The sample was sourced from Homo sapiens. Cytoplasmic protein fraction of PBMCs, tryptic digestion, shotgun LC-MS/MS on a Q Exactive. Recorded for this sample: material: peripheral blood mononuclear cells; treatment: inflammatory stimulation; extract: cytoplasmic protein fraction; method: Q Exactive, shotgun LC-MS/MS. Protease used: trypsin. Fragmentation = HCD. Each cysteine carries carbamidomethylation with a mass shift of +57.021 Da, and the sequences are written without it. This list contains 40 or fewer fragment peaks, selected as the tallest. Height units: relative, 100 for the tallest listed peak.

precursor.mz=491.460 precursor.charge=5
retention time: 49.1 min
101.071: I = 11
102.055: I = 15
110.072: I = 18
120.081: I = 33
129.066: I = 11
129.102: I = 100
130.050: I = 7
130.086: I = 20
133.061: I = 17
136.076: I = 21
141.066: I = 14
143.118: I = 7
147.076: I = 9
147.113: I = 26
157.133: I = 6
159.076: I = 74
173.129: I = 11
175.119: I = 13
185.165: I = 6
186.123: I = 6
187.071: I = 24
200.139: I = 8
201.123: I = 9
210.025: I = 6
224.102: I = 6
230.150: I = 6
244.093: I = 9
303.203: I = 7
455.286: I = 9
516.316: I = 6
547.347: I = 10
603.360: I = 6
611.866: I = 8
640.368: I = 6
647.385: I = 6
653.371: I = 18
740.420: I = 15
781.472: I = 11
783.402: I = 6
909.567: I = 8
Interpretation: DATN[+0.9840]DQVTKDAAEAIKKHNVGVK [tentative]; DATNDQ[+0.9840]VTKDAAEAIKKHNVGVK [doubtful]; DATNDQVTKDAAEAIKKHNVGVK selected as M+1 [doubtful]
Precursor neutral mass: 2452.264 Da
What each peak is, taking the likeliest candidate: 147.11 is y1; 303.20 is y3; 516.32 is y5; 653.37 is y6; 781.47 is y7; 909.57 is y8; 455.29 is y8^2; 547.35 is y10^2; 611.87 is y11^2; 647.39 is y12^2; 740.42 is y14^2; 603.36 is y17^3; 187.07 is b2; 129.10 is y1-18; 130.09 is y1-17; 159.08 is a2; 173.13 is int. VT-28; 201.12 is int. VT; 230.15 is int. TK; 244.09 is int. DQ; 101.07 is Q immonium; 102.06 is E immonium; 110.07 is H immonium